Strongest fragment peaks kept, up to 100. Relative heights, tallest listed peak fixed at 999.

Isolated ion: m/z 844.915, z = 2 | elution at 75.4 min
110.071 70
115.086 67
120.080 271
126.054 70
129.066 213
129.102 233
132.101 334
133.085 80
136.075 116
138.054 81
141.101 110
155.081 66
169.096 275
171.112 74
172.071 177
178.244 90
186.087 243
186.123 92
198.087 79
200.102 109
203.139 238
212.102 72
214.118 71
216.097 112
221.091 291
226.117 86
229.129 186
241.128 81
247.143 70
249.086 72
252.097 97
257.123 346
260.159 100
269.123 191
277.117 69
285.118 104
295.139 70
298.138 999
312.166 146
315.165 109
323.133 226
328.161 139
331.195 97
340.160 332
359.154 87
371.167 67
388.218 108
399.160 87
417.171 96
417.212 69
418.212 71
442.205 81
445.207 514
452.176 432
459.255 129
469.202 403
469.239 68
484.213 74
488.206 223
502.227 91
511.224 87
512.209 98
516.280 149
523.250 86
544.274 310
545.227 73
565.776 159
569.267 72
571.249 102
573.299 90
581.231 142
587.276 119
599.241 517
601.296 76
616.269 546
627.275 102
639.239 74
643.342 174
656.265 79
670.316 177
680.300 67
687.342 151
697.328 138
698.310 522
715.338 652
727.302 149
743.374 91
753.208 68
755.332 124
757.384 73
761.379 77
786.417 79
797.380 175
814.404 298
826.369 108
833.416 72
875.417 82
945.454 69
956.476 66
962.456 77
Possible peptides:
- GNPAEFVVNTSNAGAGAL, very high, 98%
Intensity explained: 67%; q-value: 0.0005; Protein match: Filamin-A (FLNA, P21333); Protein positions: 2445-2462; Protein's organism: Homo sapiens; Measured neutral mass: 1687.815 Da; Residues whose order the peaks leave open: G1-N2, T10-S11
Assignments: [(132.101, "y1"), (203.139, "y2"), (260.159, "y3"), (331.195, "y4"), (388.218, "y5"), (459.255, "y6"), (573.299, "y7"), (761.379, "y9"), (875.417, "y10"), (172.071, "b2"), (269.123, "b3"), (340.160, "b4"), (469.202, "b5"), (616.269, "b6"), (715.338, "b7"), (814.404, "b8"), (956.476, "y11-H2O"), (252.097, "b3-NH3"), (323.133, "b4-NH3"), (452.176, "b5-NH3"), (599.241, "b6-NH3"), (697.328, "b7-H2O"), (698.310, "b7-NH3"), (797.380, "b8-NH3"), (241.128, "a3"), (312.166, "a4"), (687.342, "a7"), (129.066, "internal-AG"), (141.101, "internal-PA-CO"), (169.096, "internal-PA"), (186.087, "internal-NA"), (186.123, "internal-VN-CO"), (198.087, "internal-NT-H2O"), (200.102, "internal-AGA"), (212.102, "internal-NP"), (214.118, "internal-VN"), (216.097, "internal-NT"), (247.143, "internal-FV"), (257.123, "internal-AGAG"), (277.117, "internal-EF"), (298.138, "internal-PAE"), (315.165, "internal-VNT"), (417.171, "internal-NTSN"), (445.207, "internal-PAEF"), (544.274, "internal-PAEFV"), (643.342, "internal-PAEFVV"), (120.080, "immonium F")]

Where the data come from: The sample derives from Homo sapiens. Experimental condition: material: tumor tissue; clinical group: clear cell renal cell carcinoma; extract: HLA class II peptides (Tü39 and L243 immunoprecipitation). Sample preparation did not include digestion with a protease. MS2 spectra: HCD, acquired on LTQ Orbitrap.